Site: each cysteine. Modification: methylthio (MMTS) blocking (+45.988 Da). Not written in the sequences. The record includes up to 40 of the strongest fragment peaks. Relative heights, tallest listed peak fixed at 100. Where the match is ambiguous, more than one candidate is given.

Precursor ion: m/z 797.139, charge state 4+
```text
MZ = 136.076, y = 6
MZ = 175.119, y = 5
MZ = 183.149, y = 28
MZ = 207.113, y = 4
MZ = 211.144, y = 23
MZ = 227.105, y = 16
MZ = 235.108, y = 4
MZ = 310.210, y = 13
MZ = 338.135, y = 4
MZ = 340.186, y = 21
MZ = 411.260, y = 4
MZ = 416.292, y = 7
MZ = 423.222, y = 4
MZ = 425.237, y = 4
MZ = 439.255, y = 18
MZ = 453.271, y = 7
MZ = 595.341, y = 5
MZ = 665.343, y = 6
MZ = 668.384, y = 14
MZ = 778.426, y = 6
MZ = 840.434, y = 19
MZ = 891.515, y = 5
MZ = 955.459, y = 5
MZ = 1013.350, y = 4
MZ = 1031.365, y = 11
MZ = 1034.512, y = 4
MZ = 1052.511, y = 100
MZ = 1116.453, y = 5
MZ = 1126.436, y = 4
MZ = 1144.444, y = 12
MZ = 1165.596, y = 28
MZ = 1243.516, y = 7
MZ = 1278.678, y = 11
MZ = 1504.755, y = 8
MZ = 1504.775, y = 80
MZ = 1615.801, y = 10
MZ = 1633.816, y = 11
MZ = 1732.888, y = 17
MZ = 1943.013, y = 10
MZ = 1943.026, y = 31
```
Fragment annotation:
imm(Y) 136.076
y(1) 175.119
internal PI-CO 183.149
a(2) 207.113
internal PI 211.144
b(2) 235.108
internal IVP 310.210
internal PEI 340.186
internal PIVE 439.255
internal PEIL 453.271
y(5) 668.384
y(7) 840.434
y(8) 955.459
b(9)-H2O 1013.350
b(9) 1031.365
y(9) 1052.511
a(10) 1116.453
b(10)-H2O 1126.436
b(10) 1144.444
y(10) 1165.596
b(11) 1243.516
y(11) 1278.678
y(13) 1504.775
y(14)-H2O 1615.801
y(14) 1633.816
y(15) 1732.888
y(17) 1943.026
Putative peptide: YASICQM(+15.99)N(+0.98)GIVPIVEPEILPDGDHDLKR
P(correct): 85%
Alternative assignments: YASICQ(+0.98)M(+15.99)NGIVPIVEPEILPDGDHDLKR [10%]
Mods: oxidation on M7 and deamidation on N8 | Bonds covered: 14 of 27 | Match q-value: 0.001 | Stretches of unproven order: Y1-A2, S3-G9, P12-I13, P16-E17, G22-D23, H24-K27

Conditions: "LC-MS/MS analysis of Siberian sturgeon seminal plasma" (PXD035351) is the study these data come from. In terms of species, the sample is from Acipenser baerii. The enzyme used for digestion was trypsin. Source instrument: Orbitrap Exploris 480.